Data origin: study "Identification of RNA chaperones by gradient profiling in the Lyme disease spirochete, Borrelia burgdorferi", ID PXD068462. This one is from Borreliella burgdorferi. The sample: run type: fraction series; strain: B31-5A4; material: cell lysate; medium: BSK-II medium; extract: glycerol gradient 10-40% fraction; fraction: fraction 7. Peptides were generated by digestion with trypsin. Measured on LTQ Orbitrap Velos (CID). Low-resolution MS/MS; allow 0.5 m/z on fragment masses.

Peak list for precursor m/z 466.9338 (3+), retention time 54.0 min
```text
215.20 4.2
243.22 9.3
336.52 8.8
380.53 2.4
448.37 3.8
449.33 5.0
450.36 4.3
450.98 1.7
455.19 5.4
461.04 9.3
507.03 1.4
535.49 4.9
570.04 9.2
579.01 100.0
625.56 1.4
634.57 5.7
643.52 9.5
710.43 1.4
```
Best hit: IESGIIDPAKVTR
Assignment confidence: 99%
Other possibilities: none found
Chemical formula: C61H107N17O20; Mass error: -5.9 ppm; Peptide ends: one end was not made by the enzyme
Fragment ions:
579.01 → y11++
643.52 → y12++
461.04 → precursor-H2O+++
243.22 → b2
570.04 → y11-H2O++
336.52 → y6++
634.57 → y12-H2O++
535.49 → y10++
215.20 → a2